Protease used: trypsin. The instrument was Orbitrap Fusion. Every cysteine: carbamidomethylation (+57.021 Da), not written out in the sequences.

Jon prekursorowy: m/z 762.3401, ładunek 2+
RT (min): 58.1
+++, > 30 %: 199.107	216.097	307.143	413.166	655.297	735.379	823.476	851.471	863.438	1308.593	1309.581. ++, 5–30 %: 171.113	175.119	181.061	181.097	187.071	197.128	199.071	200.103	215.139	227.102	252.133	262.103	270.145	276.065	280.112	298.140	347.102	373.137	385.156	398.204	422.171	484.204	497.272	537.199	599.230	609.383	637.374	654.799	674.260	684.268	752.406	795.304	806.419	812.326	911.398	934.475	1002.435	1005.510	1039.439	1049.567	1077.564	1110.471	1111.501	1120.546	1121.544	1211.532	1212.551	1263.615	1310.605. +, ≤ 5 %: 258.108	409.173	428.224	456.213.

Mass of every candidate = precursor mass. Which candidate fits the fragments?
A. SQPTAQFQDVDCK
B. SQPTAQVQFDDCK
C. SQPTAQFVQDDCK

B, SQPTAQVQFDDCK.

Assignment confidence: almost certain, 99%
Marked peaks: {"199.071": "b2-NH3", "216.097": "b2", "252.133": "int PTA-H2O", "270.145": "int PTA", "307.143": "y2", "398.204": "int QPTA", "422.171": "y3", "497.272": "int PTAQV", "537.199": "y4", "654.799": "y11++", "655.297": "y11++ M+1", "684.268": "y5", "795.304": "y6-NH3", "812.326": "y6", "911.398": "y7", "1039.439": "y8", "1110.471": "y9", "1211.532": "y10", "1308.593": "y11"}
Further peaks fit a co-eluting peptide: EICDAAGAPTAGYAR/2 at m/z 761.85, with y1 175.119, y7 735.379, y8 806.419, y9 863.438, y10 934.475, y11 1005.510, y12 1120.546